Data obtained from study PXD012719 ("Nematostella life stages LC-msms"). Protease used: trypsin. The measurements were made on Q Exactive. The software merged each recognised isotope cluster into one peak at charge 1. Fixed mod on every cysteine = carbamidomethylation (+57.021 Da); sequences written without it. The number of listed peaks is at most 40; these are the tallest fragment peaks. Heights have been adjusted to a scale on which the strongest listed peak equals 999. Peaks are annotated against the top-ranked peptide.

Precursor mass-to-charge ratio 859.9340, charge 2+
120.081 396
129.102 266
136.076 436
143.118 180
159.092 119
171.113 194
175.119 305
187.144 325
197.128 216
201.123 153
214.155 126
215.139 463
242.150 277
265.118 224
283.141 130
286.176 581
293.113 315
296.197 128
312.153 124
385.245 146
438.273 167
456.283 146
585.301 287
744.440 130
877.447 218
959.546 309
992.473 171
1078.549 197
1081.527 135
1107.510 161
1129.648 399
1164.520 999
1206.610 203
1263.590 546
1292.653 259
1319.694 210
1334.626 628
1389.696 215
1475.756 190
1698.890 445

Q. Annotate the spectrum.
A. 1164.520 (y10) | 1334.626 (y12) | 286.176 (b3) | 1263.590 (y11) | 215.139 (b2) | 187.144 (a2) | 175.119 (y1) | 242.150 (int AVA) | 877.447 (y7) | 197.128 (b2-H2O) | 171.113 (int AV) | 143.118 (int AV-CO) | 992.473 (y8) | 438.273 (b5-H2O) | 1107.510 (y9) | 385.245 (b4) | 456.283 (b5)

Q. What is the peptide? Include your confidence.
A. TLAVAVGDDSMLELER (confidence 0.99)

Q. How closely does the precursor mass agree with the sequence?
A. The computed m/z is 859.9351; the error is therefore -1.3 ppm.

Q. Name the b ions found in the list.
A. b2, b3, b4 and b5.

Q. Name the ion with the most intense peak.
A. m/z: 1164.520 | Ion: y10 | Description: the last 10 residues (GDDSMLELER), charge 1+